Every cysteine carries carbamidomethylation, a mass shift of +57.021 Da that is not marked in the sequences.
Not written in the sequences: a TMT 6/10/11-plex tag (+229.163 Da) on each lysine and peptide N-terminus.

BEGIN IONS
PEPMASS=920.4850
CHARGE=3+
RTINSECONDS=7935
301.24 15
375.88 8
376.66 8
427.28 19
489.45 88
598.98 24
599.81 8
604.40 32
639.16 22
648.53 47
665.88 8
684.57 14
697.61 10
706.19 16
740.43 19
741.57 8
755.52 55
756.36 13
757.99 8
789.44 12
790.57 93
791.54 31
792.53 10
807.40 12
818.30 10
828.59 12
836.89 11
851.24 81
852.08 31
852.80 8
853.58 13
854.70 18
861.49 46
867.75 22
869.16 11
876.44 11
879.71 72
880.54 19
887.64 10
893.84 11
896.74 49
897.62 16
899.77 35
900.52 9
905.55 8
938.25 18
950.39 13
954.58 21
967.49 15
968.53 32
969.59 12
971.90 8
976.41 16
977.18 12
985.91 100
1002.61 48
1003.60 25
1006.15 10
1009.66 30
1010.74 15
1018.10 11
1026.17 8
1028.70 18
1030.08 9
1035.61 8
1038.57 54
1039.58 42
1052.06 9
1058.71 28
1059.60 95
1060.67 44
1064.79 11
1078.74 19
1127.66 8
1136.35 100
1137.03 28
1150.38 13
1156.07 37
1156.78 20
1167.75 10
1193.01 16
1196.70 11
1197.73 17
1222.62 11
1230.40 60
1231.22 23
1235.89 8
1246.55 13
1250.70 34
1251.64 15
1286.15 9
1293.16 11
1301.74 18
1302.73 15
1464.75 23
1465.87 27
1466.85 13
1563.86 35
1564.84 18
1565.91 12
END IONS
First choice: APEVNLNAPDVDVHGPDWN[Deamidated]LK (0.99)
Molecular formula: C118[13C]8H193N29[15N]2O38
Explained intensity: 57%
Bond coverage: 14 of 20
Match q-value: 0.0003
Precursor neutral mass: 2758.433 Da
Assignments:
| m/z | ion |
|---|---|
| 985.91 | b(17)^2 |
| 1136.35 | b(19)^2 |
| 1059.60 | y(7) |
| 790.57 | y(4) |
| 489.45 | y(2) |
| 851.24 | b(14)^2 |
| 879.71 | b(15)^2 |
| 1230.40 | y(20)^2 |
| 755.52 | y(11)^2 |
| 1038.57 | b(8) |
| 1002.61 | y(6) |
| 648.53 | y(9)^2 |
| 861.49 | y(13)^2 |
| 1060.67 | y(7) M+1 |
| 1039.58 | b(8) M+1 |
| 1563.86 | b(13) |
| 1250.70 | b(10) |
| 604.40 | y(3) |
| 791.54 | y(4) M+1 |
| 1465.87 | b(12) M+1 |
| 1003.60 | y(6) M+1 |
| 1464.75 | b(12) |
| 740.43 | b(5) |
| 1078.74 | b(18)^2 |
| 1564.84 | b(13) M+1 |
| 967.49 | b(7) |
| 1251.64 | b(10) M+1 |
| 301.24 | b(1) |
| 853.58 | b(6) |
| 1196.70 | y(8) |
| 905.55 | y(5) |
| 741.57 | b(5) M+1 |

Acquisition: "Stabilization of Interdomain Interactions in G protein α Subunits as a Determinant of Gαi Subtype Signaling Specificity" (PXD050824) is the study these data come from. This sample is of Homo sapiens origin. Cleaved with trypsin. Instrument and fragmentation method: Orbitrap Fusion, CID. The fragment scans are low resolution (about ±0.5 m/z).